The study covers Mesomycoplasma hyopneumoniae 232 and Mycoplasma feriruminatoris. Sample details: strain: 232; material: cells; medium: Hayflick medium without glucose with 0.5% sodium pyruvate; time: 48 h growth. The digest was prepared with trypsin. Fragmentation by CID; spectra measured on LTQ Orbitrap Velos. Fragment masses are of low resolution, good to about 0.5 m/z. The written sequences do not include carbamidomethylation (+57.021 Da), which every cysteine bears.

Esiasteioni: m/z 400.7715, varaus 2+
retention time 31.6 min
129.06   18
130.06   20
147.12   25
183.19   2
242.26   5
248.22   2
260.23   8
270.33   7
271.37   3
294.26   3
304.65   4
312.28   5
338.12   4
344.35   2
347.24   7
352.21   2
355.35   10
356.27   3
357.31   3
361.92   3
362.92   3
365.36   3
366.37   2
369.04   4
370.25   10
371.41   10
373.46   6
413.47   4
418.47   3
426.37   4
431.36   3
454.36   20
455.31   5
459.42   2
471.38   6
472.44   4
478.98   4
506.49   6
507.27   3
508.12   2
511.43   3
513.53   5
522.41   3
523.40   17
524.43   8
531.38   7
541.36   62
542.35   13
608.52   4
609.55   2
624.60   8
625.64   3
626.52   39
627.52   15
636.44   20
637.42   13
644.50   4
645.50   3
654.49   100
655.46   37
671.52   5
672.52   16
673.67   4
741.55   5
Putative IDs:
#1 RIIASLK | very strong, 99%
Modifications: none | Elemental formula: C36H69N11O9 | Precursor mass error: +0.6 ppm | Bond coverage: 5 of 6 | Neutral mass: 799.528 Da | Residues whose order the peaks leave open: I3-A4
Interpreted peaks: 129.06 a1 or y1-H2O; 130.06 y1-NH3; 147.12 y1; 260.23 y2; 270.33 b2; 347.24 y3; 355.35 a3; 365.36 b3-H2O; 426.37 a4; 454.36 b4; 455.31 b4 13C; 523.40 b5-H2O; 531.38 y5; 541.36 b5; 542.35 b5 13C; 636.44 b6-H2O; 644.50 y6; 654.49 b6; 655.46 b6 13C